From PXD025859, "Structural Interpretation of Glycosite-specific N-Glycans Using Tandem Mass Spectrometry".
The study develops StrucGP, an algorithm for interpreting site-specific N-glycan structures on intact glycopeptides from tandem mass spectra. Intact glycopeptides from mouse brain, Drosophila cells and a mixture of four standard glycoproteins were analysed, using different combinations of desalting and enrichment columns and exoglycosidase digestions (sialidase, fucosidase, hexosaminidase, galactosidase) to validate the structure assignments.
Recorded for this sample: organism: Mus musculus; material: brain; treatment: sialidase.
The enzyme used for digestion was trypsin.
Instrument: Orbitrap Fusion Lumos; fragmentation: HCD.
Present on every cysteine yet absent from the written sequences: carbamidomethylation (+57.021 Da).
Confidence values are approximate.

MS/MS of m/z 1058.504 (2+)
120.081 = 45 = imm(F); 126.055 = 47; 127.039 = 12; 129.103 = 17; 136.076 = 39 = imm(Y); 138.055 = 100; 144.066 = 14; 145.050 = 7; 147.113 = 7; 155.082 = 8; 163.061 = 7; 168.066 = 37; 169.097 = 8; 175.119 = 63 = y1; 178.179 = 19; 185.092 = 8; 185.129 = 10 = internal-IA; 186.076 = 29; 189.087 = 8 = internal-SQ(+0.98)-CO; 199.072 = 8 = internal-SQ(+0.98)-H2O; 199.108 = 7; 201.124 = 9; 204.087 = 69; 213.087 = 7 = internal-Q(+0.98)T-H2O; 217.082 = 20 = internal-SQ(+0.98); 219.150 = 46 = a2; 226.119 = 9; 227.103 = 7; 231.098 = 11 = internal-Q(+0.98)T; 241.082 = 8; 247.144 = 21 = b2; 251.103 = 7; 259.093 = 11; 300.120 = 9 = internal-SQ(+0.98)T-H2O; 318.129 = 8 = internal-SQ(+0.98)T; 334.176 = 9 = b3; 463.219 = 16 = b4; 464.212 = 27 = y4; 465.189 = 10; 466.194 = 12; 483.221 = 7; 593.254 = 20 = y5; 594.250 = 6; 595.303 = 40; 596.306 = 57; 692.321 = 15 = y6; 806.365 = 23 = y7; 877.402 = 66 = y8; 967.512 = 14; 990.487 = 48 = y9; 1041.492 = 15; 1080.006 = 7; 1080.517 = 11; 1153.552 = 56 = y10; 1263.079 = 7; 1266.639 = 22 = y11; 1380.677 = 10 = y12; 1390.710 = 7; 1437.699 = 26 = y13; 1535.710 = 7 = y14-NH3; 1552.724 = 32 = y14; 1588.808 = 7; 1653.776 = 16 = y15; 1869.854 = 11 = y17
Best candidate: FVSQ(+0.98)TN(+0.98)GNLYIANVESSDR
Confidence in the match: highly likely, 95%
Calculated monoisotopic mass: 2114.9756 Da | Matched intensity: 52% | Source protein: Contactin-1 (Cntn1, P12960) | Location: 188-206 | Protein's organism: Mus musculus | Measured neutral mass: 2114.993 Da